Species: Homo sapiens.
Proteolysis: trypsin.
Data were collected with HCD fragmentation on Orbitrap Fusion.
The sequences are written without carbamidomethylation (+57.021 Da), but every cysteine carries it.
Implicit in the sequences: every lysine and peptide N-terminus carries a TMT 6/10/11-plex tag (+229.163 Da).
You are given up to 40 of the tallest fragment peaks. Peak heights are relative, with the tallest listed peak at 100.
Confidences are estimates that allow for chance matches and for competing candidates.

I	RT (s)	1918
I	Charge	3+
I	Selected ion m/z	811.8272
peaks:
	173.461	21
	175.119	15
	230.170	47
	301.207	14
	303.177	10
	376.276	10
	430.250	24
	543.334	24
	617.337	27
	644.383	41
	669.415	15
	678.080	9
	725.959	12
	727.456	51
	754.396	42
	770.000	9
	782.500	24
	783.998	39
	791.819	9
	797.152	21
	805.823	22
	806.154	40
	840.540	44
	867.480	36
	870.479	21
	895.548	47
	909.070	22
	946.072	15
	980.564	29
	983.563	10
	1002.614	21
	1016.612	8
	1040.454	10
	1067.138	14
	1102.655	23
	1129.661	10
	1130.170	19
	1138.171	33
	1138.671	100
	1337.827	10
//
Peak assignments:
y1 +R: 175.12
y3 +AG: 303.18
y6 +SQV: 617.34
y7 +H: 754.40
y8 +L: 867.48
y9 +I: 980.56
y10 +K: 1337.83
y10^2: 669.42
y11^2 +L: 725.96
y12^2 +L: 782.50
y14^2 +PE: 895.55
y15^2 +T: 946.07
y16^2 +L: 1002.61
y17^2 +E: 1067.14
b1 +A: 301.21
b2 +E: 430.25
b3 +L: 543.33
b4 +T: 644.38
b6 +PE: 870.48
b7 +L: 983.56
b9^2 +LK: 727.46
b10^2 +I: 784.00
b11^2 +L: 840.54
b12^2 +H: 909.07
b14^2 +SQ: 1016.61
b17^2 +VAG: 1130.17
prec-H2O^3: 805.82
prec-NH3^3: 806.15
cleaved tag: 230.17
Possible peptides:
* AELTPELLKILHSQVAGR (firm)
Modified residues: only the fixed ones; Elemental formula: C104[13C]8H191N27[15N]2O30; Mass error: +3.2 ppm; Explained intensity: 75%; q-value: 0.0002; Residues the ladder does not order: P5-E6, S13-Q14, A16-G17